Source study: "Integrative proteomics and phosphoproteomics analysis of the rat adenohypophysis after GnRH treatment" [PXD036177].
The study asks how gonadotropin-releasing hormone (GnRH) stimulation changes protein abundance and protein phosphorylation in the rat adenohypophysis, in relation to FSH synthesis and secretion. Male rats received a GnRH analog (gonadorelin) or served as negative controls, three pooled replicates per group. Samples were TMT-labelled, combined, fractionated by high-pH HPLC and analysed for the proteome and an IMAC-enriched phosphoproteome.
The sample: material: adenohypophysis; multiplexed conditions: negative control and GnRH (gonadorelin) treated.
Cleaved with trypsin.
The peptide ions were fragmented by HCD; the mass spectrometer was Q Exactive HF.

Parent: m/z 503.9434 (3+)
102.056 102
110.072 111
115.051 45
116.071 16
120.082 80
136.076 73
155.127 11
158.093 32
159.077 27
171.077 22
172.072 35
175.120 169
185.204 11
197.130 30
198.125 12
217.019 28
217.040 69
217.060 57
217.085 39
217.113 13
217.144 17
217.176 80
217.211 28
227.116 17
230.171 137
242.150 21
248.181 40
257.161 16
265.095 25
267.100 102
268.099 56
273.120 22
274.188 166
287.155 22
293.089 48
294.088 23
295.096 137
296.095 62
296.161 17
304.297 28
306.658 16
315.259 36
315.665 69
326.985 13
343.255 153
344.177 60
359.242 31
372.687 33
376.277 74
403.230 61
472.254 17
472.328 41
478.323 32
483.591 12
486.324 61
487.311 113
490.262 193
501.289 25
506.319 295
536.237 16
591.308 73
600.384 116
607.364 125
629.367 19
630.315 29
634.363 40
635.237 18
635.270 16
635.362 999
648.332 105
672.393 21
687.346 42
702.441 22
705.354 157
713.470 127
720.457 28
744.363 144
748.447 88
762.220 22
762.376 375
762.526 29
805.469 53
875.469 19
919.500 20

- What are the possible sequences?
  [TMT6plex]-LYEIGGGTSEVR
Estimated confidence: 99%

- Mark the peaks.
  m/z 102.06: immonium E
m/z 115.05: GG internal
m/z 136.08: immonium Y
m/z 158.09: y1-NH3
m/z 159.08: GT internal
m/z 172.07: GGG internal
m/z 175.12: y1
m/z 230.17: tag ion
m/z 257.16: y2-NH3
m/z 273.12: GGGT internal
m/z 274.19: y2
m/z 287.16: y5-H2O^2
m/z 296.16: y5^2
m/z 315.26: a1
m/z 315.67: y6-H2O^2
m/z 343.26: b1
m/z 344.18: y7-H2O^2
m/z 372.69: y8-H2O^2
m/z 403.23: y3
m/z 472.25: y4-H2O
m/z 478.32: a2
m/z 490.26: y4
m/z 506.32: b2
m/z 591.31: y5
m/z 607.36: a3
m/z 635.36: b3
m/z 648.33: y6
m/z 687.35: y7-H2O
m/z 705.35: y7
m/z 744.36: y8-H2O
m/z 748.45: b4
m/z 762.38: y8
m/z 805.47: b5

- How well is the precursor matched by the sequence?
  Referenced to the computed m/z of 503.9419, the error is +3.0 ppm.

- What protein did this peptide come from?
  Isovaleryl-CoA dehydrogenase, mitochondrial (Ivd, P12007), residues 400 to 411.

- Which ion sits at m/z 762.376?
  The signal at m/z 762.376 corresponds to y8, namely the last 8 residues (GGGTSEVR), charge 1+.